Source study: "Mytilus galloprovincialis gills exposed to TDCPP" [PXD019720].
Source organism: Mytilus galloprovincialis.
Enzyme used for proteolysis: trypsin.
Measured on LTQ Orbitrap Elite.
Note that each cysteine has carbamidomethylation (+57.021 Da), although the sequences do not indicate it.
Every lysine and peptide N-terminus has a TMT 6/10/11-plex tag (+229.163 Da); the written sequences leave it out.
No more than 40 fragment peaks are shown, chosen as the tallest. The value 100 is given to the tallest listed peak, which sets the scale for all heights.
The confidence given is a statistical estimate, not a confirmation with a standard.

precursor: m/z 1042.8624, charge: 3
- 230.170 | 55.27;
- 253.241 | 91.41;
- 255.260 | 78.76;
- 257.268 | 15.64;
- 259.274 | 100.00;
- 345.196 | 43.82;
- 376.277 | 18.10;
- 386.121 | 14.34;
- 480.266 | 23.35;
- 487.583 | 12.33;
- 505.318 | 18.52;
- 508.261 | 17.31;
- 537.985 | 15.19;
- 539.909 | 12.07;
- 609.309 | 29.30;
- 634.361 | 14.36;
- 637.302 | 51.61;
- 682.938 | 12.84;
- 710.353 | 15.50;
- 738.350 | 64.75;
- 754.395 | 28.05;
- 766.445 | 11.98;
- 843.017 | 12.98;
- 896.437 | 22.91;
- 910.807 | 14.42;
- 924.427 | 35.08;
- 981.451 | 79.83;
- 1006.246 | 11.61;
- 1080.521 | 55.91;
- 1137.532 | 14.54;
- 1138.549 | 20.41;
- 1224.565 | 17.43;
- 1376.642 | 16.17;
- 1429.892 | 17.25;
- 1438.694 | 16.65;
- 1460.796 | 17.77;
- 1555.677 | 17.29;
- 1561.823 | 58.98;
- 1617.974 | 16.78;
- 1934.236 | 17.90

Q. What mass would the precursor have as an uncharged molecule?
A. M = (m/z − 1.00728) × 3 = 3125.565 Da.

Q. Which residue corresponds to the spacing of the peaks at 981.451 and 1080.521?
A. The residue matching the gap of 99.070 is valine (V), residue mass 99.068.

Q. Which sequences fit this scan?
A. DYETWGVGSNVQTSLINENREEK, 99%

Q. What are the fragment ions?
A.
m/z 230.17: tag ion
m/z 345.20: b1
m/z 376.28: y1
m/z 480.27: a2
m/z 505.32: y2
m/z 508.26: b2
m/z 609.31: a3
m/z 634.36: y3
m/z 637.30: b3
m/z 710.35: a4
m/z 738.35: b4
m/z 896.44: a5
m/z 924.43: b5
m/z 981.45: b6
m/z 1080.52: b7
m/z 1137.53: b8
m/z 1224.57: b9
m/z 1460.80: y10
m/z 1561.82: y11

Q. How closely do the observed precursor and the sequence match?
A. The m/z calculates to 1042.8630, so the error is -0.6 ppm.

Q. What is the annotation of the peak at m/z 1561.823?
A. The peak at m/z 1561.823 comes from y11, that is, the last 11 residues (TSLINENREEK), charge 1+.